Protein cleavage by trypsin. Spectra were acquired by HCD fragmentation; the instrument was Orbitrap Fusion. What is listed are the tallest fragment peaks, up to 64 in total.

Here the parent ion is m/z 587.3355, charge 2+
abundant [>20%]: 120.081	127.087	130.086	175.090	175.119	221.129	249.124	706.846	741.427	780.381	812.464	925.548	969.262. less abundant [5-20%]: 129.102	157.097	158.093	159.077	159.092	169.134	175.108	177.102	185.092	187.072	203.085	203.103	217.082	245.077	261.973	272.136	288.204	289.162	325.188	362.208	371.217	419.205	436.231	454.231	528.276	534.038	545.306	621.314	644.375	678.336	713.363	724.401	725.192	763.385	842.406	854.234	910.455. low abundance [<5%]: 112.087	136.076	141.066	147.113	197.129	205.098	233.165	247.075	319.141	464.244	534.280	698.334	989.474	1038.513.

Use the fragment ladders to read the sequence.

The precursor sits at m/z 587.3355 with charge 2+, so the neutral mass is 1172.656 Da.

The y series is read from the C-terminus and starts from water plus a proton (19.018):
y1 175.119: +156.101 = R
y2 288.204: +113.085 = L/I
y4 545.306: +257.102 = a gap that could be A + W, or C(+57.02) + P, or E + Q
y5 644.375: +99.069 = V
y6 741.427: +97.052 = P
y7 812.464: +71.037 = A
y8 925.548: +113.084 = L/I
What is left from the last y ion to MH+: 248.12 = a gap that could be F + T

b series, N-terminal residue first, counted from a proton (1.007):
b2 249.124: +248.117 = a gap that could be F + T
b3 362.208: +113.084 = L/I

What the steps support is <248.117>LAPV<257.102>LR; they leave the rest open. L is written for L/I.

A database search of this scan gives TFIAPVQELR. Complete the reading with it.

TF weighs 248.116, for the gap of 248.117.
QE weighs 257.101, for the gap of 257.102.
Its calculated mass is 1172.655 Da, and the precursor gives 1172.656.

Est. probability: 99%
Marked peaks:
221.129 a2+
741.427 y6+
249.124 b2+
812.464 y7+
120.081 F immonium
925.548 y8+
175.119 y1+
371.217 y6++
545.306 y4+
288.204 y2+
362.208 b3+
644.375 y5+
528.276 y4-NH3+
158.093 y1-NH3+
169.134 int. PV-CO
325.188 int. PVQ
454.231 int. PVQE
724.401 y6-NH3+
197.129 int. PV
112.087 R-NH3 immonium